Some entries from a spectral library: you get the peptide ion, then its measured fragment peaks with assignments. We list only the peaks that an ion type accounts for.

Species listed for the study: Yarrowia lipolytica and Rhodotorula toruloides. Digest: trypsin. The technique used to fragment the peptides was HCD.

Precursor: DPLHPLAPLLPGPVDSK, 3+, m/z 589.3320
110.071 5 immonium H
129.102 2 y1-H2O
147.112 3 y1
155.081 3 int(PG)
234.143 13 y2
349.170 3 y3
350.186 55 y7++
351.205 3 int(PGPV)
406.731 5 y8++
421.231 25 b8++
463.230 11 b4
466.228 14 int(PGPVD)
477.772 5 b9++
534.314 4 b10++
545.293 7 y5
602.315 13 y6
629.374 5 int(PLHPLA)
681.358 4 y7-H2O
699.366 100 y7
744.403 31 b7
812.452 5 y8
954.540 64 b9
1039.630 3 a10
1067.622 25 b10
How sure: 0.99

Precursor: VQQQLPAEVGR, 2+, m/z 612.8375
175.118 3 y1
200.138 2 a2
211.107 9 b2-NH3
228.134 27 b2
232.140 6 y2
257.124 12 int(QQ)
298.140 2 int(PAE)
314.674 9 y6++
331.208 6 y3
339.165 2 b3-NH3
356.193 9 b3
370.209 3 int(QQL)
385.183 3 int(QQQ)
460.251 2 y4
467.227 1 b4-NH3
484.252 7 b4
490.270 18 y9-H2O++
490.763 2 y9-NH3++
499.274 6 y9++
531.285 2 y5
554.300 12 y10-H2O++
563.303 3 y10++
569.340 3 a5
579.324 3 b5-H2O
580.310 2 b5-NH3
597.335 10 b5
604.320 2 p-NH3++
628.341 100 y6
741.425 30 y7
852.453 5 y8-NH3
869.482 30 y8
979.531 3 y9-H2O
980.514 12 y9-NH3
997.540 58 y9
1108.576 5 y10-NH3
How sure: 0.99

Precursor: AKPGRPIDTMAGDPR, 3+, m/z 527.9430
129.112 1 immonium R
175.118 4 y1
183.111 2 b2-NH3
200.138 14 b2
255.144 2 y2-NH3
272.170 100 y2
311.181 2 int(PGR)
461.565 1 y13+++
515.255 2 y5
534.284 2 b10++
569.804 1 b11++
636.345 4 int(PGRPID)
643.319 1 y12++
655.829 20 b13++
691.844 77 y13++
747.343 2 y7
1072.506 1 y10
How sure: 0.99

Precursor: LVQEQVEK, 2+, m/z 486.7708
129.102 2 y1-H2O
130.086 2 y1-NH3
147.112 5 y1
185.164 76 a2
213.159 23 b2
228.134 3 int(VQ)
258.108 3 int(QE)
258.144 4 y2-H2O
276.155 6 y2
339.166 1 int(VQE-H2O)
341.217 3 b3
357.176 2 int(VQE)
368.155 1 int(QEQ-H2O)
371.689 15 y6-H2O++
372.181 2 y6-NH3++
375.223 5 y3
380.695 8 y6++
386.166 4 int(QEQ)
421.716 1 y7-NH3++
430.229 6 y7++
503.281 7 y4
632.323 20 y5
742.370 12 y6-H2O
743.355 30 y6-NH3
760.380 100 y6
859.448 21 y7
How sure: 0.99

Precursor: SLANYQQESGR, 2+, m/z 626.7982
136.075 5 immonium Y
158.092 4 y1-NH3
173.128 100 a2
175.119 5 y1
186.087 12 int(AN)
201.123 68 b2
232.140 9 y2
250.118 5 int(NY-CO)
272.160 17 b3
278.113 4 int(NY)
292.129 4 int(YQ)
319.172 27 y3
349.149 8 int(ANY)
369.177 8 b4-NH3
386.203 9 b4
425.689 4 y7-NH3++
434.201 11 y7++
448.215 23 y4
482.706 3 y8-NH3++
491.224 5 y8++
518.228 6 y9-NH3++
521.271 4 a5
526.743 14 y9++
532.240 6 b5-NH3
549.263 10 b5
558.265 4 y5-H2O
559.249 7 y5-NH3
576.274 54 y5
583.279 3 y10++
617.797 7 p-H2O++
618.285 10 p-NH3++
660.294 3 b6-NH3
686.320 9 y6-H2O
687.305 12 y6-NH3
704.332 71 y6
788.359 3 b7-NH3
867.394 68 y7
964.408 9 y8-NH3
981.437 77 y8
1035.444 20 y9-NH3
1052.474 100 y9
How sure: 0.99